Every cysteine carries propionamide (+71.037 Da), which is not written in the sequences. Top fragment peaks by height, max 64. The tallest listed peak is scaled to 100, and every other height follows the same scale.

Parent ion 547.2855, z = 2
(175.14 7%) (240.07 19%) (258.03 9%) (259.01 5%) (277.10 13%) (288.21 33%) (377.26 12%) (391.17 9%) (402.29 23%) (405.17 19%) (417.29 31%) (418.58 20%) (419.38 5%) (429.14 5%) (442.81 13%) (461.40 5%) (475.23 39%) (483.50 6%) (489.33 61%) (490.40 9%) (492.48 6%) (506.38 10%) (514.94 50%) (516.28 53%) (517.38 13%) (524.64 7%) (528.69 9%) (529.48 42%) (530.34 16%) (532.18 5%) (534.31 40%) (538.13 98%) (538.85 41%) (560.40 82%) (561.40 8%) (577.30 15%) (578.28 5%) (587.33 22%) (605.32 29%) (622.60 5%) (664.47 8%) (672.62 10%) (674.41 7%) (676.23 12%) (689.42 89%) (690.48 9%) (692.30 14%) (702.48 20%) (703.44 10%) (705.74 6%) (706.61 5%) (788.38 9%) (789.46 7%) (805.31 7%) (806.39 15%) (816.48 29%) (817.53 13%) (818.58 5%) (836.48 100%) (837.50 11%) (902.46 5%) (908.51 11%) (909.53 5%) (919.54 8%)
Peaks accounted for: y(1) +R = 175.14; y(2) +L = 288.21; y(3) +N = 402.29; y(4) +S = 489.33; y(5) +A = 560.40; y(6) +E = 689.42; y(7) +F = 836.48; y(8)^2 +I = 475.23; b(4) = 405.17; b(5) +E = 534.31; b(6) +A = 605.32; b(7) +S = 692.30; b(8) +N = 806.39; b(9) +L = 919.54; b(5)-H2O = 516.28; b(6)-H2O = 587.33; b(7)-H2O = 674.41; b(8)-H2O = 788.38; b(9)-NH3 = 902.46; a(4) = 377.26; a(6) = 577.30; prec-H2O^2 = 538.13; y(4) isotope = 490.40; b(5)-H2O isotope = 517.38; y(5) isotope = 561.40; y(6) isotope = 690.48; y(7) isotope = 837.50
Matches: {"GSIFEASNLR": "very strong"}
Molecular formula: C47H76N14O16
Monoisotopic mass: 1092.5564 Da
Error: +0.1 ppm
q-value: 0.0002
Measured neutral mass: 1092.556 Da

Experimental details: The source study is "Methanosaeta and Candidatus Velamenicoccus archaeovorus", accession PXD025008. The proteins underwent trypsin digestion. The spectra come from LTQ Orbitrap Velos, and fragmentation was by CID. Fragment tolerance: 0.5 m/z.